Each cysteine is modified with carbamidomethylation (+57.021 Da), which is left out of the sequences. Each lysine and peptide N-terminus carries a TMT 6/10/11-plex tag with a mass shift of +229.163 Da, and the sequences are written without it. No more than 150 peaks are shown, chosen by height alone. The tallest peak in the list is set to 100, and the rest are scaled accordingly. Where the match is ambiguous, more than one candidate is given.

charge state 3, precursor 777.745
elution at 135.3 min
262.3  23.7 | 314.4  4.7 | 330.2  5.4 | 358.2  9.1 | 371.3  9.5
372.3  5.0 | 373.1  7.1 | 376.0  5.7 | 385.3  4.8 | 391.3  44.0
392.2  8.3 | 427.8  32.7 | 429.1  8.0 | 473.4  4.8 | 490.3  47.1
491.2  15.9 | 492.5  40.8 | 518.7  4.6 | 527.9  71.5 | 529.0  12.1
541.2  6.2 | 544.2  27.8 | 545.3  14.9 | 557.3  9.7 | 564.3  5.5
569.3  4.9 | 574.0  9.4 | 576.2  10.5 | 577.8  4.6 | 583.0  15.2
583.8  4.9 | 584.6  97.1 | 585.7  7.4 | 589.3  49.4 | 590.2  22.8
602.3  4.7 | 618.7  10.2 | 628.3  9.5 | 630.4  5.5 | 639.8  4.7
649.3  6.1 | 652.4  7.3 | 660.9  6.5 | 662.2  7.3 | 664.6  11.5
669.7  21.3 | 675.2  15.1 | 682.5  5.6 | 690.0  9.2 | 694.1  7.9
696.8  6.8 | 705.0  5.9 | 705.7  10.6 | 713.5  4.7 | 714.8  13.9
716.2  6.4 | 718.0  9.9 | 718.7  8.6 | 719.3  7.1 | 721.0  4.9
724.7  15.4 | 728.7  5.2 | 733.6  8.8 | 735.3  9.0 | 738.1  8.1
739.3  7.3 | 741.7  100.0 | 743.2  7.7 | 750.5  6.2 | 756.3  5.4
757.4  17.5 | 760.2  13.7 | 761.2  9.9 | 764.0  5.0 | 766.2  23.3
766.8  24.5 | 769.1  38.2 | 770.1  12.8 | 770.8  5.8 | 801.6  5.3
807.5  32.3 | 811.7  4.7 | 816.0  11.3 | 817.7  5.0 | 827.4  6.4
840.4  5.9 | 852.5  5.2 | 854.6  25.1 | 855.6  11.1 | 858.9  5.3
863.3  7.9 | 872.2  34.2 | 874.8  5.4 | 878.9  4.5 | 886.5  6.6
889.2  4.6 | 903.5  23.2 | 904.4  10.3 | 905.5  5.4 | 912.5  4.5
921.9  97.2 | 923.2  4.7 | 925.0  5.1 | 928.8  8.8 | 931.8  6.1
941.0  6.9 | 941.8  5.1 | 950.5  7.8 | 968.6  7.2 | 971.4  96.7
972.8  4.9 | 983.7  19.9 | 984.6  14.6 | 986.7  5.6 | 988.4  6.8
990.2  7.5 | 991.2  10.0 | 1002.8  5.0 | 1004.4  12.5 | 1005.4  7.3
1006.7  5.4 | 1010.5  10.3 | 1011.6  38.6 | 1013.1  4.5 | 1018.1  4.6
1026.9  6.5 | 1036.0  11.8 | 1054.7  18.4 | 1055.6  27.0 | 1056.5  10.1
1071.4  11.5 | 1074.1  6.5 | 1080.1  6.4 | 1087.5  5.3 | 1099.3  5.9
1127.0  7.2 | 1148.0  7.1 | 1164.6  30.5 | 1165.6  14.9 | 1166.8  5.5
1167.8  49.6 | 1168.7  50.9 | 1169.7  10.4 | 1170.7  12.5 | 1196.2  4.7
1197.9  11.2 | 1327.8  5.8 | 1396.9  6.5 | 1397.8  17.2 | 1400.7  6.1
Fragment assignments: 262.3 y2, 391.3 y3, 490.3 y4, 589.3 y5, 903.5 y8, 1004.4 y9, 1164.6 y10, 583.0 y10 2+, 675.2 y12 2+, 852.5 y15 2+, 358.2 b2, 429.1 b3, 557.3 b4, 628.3 b5, 741.7 b6, 854.6 b7, 983.7 b8, 492.5 b8 2+, 1054.7 b9, 1167.8 b10, 584.6 b10 2+, 1327.8 b11, 664.6 b11 2+, 714.8 b12 2+, 807.5 b14 2+, 872.2 b15 2+, 921.9 b16 2+, 971.4 b17 2+, 1036.0 b18 2+, 757.4 y7-H2O, 392.2 y3 isotope, 491.2 y4 isotope, 590.2 y5 isotope, 855.6 b7 isotope, 904.4 y8 isotope, 984.6 b8 isotope, 1005.4 y9 isotope, 1165.6 y10 isotope
Putative peptide: AGAQALIEAICTQGEVVESR, 0.99
PTMs: only the fixed ones
Chemical formula: C95[13C]4H168N27[15N]O34S
Calculated monoisotopic mass: 2330.2103 Da
Cleavages seen: 16 of 19
Protein match: Ubiquitinconjugating enzyme subfamily protein (PAPYR_6789, A0ABQ8UK41)
Position in protein: 1240-1259
Measured neutral mass: 2330.213 Da
Peptide ends: one end was not made by the enzyme
Residues the ladder does not order: A1-G2, Q13-G14, S19-R20

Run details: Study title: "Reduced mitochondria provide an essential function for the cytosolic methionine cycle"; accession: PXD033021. Sampled organism(s): Paratrimastix pyriformis. Sample conditions: material: cells; tmt channels: differential centrifugation subcellular fractions (LOPIT). Digestion protease: trypsin. These are CID spectra acquired on Orbitrap Fusion. Fragments were measured at unit resolution, so match them within 0.5 m/z.